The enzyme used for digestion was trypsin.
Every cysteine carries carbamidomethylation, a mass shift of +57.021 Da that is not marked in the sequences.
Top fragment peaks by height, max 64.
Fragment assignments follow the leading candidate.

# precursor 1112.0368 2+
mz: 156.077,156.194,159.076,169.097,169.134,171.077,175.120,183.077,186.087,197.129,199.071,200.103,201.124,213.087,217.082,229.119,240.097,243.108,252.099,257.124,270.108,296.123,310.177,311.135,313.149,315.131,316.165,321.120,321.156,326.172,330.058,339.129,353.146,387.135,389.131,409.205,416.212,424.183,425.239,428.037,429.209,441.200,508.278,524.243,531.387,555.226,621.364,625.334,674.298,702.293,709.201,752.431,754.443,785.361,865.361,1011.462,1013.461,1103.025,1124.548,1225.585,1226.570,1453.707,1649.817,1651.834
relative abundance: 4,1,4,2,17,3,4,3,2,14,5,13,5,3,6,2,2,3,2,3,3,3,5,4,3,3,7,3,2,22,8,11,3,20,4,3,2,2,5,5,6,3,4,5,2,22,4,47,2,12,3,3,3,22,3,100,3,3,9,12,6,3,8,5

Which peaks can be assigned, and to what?
mz,ion
1011.462,y8
625.334,y5
326.172,internal EPV
555.226,internal PECPA
785.361,y6
387.135,internal PEC
169.134,internal PV-CO
197.129,internal PV
200.103,b2
702.293,internal PECPAF
1225.585,y10
1124.548,y9
1649.817,y14
316.165,internal PAF
217.082,internal SE
199.071,internal SE-H2O
310.177,y2
425.239,internal PVEV
201.124,internal VT
159.076,internal GT
257.124,b3
1453.707,y12
1103.025,precursor-H2O 2+
183.077,b2-NH3
229.119,internal VE
169.097,internal PA
186.087,internal QG
240.097,b3-NH3

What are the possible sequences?
1. AQGTSEPVEVTLPECPAFYK - 0.99

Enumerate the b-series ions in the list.
b2 and b3.

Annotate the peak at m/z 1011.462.
The peak at m/z 1011.462 is the ion y8, which here means the last 8 residues (PECPAFYK), charge 1+.

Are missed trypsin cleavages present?
The peptide contains none.

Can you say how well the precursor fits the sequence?
The error is +1.1 ppm, given a calculated m/z of 1112.0355.